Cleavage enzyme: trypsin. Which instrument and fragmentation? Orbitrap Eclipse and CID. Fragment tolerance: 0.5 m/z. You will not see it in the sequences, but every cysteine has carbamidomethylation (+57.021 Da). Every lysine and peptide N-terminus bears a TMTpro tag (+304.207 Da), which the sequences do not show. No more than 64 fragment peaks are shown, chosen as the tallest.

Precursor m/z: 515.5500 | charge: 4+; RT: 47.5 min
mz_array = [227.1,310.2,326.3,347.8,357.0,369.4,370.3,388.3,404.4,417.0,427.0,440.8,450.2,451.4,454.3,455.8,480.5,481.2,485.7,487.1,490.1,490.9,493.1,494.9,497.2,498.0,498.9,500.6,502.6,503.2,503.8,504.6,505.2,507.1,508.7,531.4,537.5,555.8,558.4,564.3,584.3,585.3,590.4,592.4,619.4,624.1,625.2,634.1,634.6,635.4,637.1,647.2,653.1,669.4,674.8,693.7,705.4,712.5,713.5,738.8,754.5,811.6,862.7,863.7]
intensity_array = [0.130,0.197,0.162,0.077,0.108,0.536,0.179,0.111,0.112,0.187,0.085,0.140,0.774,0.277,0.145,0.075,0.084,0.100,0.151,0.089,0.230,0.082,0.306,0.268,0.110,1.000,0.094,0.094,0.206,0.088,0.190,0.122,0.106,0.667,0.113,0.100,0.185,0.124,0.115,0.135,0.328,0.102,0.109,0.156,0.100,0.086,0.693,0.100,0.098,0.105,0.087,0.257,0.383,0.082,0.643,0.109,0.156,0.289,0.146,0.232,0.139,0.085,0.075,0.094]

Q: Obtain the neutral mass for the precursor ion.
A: It is 2058.171 Da, since (m/z − 1.00728) × 4 gives that value.

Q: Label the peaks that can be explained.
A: 347.8 y6-H2O++, 357.0 y6++, 369.4 y3+, 370.3 y3+ iso1, 404.4 b1+, 497.2 y4+, 584.3 y5+, 585.3 y5+ iso1, 590.4 b3+, 625.2 b6++, 674.8 b7++, 712.5 y6+, 713.5 y6+ iso1, 738.8 b8++, 811.6 y7+

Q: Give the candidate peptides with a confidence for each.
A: VDAKPEVQSQPPR, 98%

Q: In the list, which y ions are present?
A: y3, y4, y5, y6 and y7.